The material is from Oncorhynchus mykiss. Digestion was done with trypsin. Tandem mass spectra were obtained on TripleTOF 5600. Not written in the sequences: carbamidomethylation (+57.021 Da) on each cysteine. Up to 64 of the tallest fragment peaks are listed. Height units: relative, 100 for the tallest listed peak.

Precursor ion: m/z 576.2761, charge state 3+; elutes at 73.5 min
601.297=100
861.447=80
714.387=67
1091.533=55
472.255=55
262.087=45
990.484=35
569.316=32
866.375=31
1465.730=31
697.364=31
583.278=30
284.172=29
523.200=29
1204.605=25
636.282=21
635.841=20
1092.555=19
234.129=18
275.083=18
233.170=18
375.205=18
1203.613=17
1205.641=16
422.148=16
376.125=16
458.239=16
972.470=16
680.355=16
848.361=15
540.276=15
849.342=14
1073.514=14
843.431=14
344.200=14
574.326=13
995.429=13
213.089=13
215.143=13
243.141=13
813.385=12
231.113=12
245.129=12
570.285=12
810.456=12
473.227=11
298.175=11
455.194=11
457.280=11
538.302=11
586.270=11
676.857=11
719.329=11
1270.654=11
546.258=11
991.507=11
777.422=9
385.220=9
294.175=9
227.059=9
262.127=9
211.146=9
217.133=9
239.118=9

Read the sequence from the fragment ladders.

The precursor is at m/z 576.2761, its charge is 3+, and its neutral mass is 1725.806 Da.

Take water plus a proton (19.018) as the start and read the y series from the C-terminus:
y2 284.172: +265.154 = a gap, perhaps H + K
y3 385.220: +101.048 = T
y4 472.255: +87.035 = S
y5 601.297: +129.042 = E
y6 714.387: +113.090 = L/I
y7 861.447: +147.060 = F
y8 990.484: +129.037 = E
y9 1091.533: +101.049 = T
y10 1204.605: +113.072 = L/I
y12 1465.730: +261.125 = a gap, perhaps F + N
Final y -> MH+: 261.08 = a gap, perhaps C(+57.02) + T, or M(+15.99) + N

b series read N-terminus first; origin at a proton (1.007):
b2 262.087: +261.080 = a gap, perhaps C(+57.02) + T, or M(+15.99) + N
b3 376.125: +114.038 = N
b4 523.200: +147.075 = F
b5 636.282: +113.082 = L/I
b7 866.375: +230.093 = a gap, perhaps E + T, or M + V

Together the steps give [261.080 Da]NFLTEFLEST[265.154 Da], with each open stretch written as its mass. Any L could be I.

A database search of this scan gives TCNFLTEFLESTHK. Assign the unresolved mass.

The gap of 261.080 is TC(cam), calculated 261.078.
The gap of 265.154 is HK, calculated 265.154.
Calculated mass 1725.803 Da; observed 1725.806 Da.

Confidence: very high, 99%
Identified fragments:
mz,ion
262.087,b2
275.083,internal CN
284.172,y2
375.205,internal NFL
376.125,b3
385.220,y3
422.148,internal CNF
472.255,y4
523.200,b4
583.278,y5-H2O
601.297,y5
636.282,b5
697.364,y6-NH3
714.387,y6
719.329,b6-H2O
813.385,y13++
843.431,y7-H2O
848.361,b7-H2O
849.342,b7-NH3
861.447,y7
866.375,b7
972.470,y8-H2O
990.484,y8
995.429,b8-H2O
1073.514,y9-H2O
1091.533,y9
1204.605,y10
1465.730,y12